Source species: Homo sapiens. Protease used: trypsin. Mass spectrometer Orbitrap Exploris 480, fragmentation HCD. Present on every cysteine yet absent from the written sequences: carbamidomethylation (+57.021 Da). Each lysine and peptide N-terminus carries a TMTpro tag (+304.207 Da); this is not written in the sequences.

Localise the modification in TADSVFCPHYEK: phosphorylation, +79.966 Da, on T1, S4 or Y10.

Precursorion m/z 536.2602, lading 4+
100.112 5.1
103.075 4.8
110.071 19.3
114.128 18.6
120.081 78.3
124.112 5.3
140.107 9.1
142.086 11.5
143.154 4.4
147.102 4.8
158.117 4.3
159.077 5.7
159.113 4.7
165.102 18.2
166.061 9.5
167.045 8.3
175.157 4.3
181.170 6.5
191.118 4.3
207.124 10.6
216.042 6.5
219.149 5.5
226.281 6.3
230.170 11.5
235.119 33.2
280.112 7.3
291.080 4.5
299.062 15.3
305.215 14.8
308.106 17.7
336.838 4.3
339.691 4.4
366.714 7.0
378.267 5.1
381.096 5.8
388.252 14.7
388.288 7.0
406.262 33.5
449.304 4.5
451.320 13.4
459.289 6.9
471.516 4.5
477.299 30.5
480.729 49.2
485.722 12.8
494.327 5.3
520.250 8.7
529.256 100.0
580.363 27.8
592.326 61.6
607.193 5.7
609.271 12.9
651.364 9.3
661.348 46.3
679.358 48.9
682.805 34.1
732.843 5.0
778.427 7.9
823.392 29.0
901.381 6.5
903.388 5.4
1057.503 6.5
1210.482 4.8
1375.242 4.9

The modified residue is Y10: TADSVFCPHY[+79.9663]EK. Fits Y10, not S4: y(4)++ at 480.729, y(5)++ at 529.256 and b(4) at 679.358. It is Y10, and not T1, that fits y(4)++ at 480.729, b(3) at 592.326 and b(4) at 679.358.

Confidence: 99%
Ions assigned: 110.071 imm. H; 120.081 imm. F; 207.124 PH-CO internal; 216.042 imm. Y(ph); 235.119 PH internal; 280.112 FC-CO internal; 305.215 whole tag; 308.106 FC internal; 378.267 a(1); 381.096 HY[+79.9663] internal; 406.262 b(1); 449.304 a(2); 451.320 y(1); 459.289 b(2)-H2O; 477.299 b(2); 480.729 y(4)++; 520.250 y(5)-H2O++; 529.256 y(5)++; 580.363 y(2); 592.326 b(3); 607.193 PHY[+79.9663]E internal; 609.271 y(6)++; 651.364 a(4); 661.348 b(4)-H2O; 679.358 b(4); 682.805 y(7)++; 778.427 b(5); 823.392 y(3); 1057.503 y(5)